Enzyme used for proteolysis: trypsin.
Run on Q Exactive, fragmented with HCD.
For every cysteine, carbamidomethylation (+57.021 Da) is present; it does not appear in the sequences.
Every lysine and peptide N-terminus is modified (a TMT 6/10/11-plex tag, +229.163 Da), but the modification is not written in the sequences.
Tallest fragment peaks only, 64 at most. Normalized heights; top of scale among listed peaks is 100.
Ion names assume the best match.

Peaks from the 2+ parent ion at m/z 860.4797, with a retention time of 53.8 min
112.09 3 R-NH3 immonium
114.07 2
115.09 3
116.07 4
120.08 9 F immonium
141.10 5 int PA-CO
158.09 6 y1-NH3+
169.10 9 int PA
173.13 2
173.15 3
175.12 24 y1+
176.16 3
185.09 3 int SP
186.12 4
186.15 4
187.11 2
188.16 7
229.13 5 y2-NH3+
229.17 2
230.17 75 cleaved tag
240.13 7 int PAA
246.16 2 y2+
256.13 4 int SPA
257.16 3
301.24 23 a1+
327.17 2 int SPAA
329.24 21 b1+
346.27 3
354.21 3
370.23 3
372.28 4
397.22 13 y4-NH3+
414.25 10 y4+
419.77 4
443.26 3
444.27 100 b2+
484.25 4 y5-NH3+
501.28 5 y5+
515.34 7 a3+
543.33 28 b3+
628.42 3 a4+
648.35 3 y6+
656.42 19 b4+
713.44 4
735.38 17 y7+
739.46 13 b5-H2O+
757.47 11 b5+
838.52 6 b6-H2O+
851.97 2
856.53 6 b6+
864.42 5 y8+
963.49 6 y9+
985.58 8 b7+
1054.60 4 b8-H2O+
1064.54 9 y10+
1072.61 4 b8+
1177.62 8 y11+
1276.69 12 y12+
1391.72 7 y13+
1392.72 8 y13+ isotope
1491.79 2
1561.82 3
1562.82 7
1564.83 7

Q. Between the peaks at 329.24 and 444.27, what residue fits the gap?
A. Spacing 115.03 -> aspartate (D), residue mass 115.03.

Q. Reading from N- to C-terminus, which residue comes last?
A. Arginine, i.e. R.

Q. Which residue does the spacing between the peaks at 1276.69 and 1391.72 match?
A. The residue matching the gap of 115.03 is aspartate (D), residue mass 115.03.

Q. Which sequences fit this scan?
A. VDVLTVESFSPAAR
How sure: confident, 99%
Other possibilities: -

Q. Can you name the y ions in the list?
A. y1, y2, y4, y5, y6, y7, y8, y9, y10, y11, y12 and y13.

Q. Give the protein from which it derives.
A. Kelch-like protein 31 (Klhl31, Q8BWA5), residues 530 to 543.

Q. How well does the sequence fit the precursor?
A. The computed m/z is 860.4776; the error is therefore +2.5 ppm.

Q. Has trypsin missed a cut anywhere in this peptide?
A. Missed sites: 0.